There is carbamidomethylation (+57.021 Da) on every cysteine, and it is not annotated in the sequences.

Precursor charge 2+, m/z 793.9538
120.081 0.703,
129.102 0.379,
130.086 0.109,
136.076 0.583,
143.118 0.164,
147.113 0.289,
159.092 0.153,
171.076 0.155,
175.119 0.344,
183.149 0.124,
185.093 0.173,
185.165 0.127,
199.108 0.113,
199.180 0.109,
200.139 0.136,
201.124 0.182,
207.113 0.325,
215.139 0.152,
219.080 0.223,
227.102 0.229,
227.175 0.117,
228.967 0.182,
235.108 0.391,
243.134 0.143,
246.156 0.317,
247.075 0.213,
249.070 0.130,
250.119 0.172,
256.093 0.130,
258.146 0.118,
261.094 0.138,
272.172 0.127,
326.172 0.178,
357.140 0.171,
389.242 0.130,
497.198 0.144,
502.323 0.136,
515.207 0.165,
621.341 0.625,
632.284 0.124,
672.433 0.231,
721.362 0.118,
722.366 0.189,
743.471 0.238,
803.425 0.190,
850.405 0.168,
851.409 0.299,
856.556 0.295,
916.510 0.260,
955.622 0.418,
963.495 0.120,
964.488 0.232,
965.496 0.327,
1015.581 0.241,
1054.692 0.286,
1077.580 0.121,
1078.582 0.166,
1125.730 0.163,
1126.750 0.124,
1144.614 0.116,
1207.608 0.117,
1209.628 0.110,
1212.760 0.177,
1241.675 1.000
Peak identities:
mz,ion
129.10,y1-18
130.09,y1-17
147.11,y1
256.09,b3-18
258.15,y2-18
357.14,b4-18
389.24,y3
502.32,y4
515.21,b6-18
672.43,y6
743.47,y7
856.56,y8
955.62,y9
1054.69,y10
1125.73,y11
1212.76,y12
Interpretation: DGTTSAVVLAGLLLEK
Probability: 99%
Modifications: none | Elemental formula: C70H123N17O24 | Monoisotopic mass: 1585.8927 Da | Precursor mass error: +0.2 ppm | Bonds covered: 10 of 15 | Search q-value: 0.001 | Precursor neutral mass: 1585.893 Da | Cleavage: one end was not made by the enzyme | Order taken from the database: D1-T4, G11-L12, L14-E15

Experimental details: Digestion: trypsin. The instrument in this experiment was Orbitrap Exploris 480; ions were fragmented by HCD.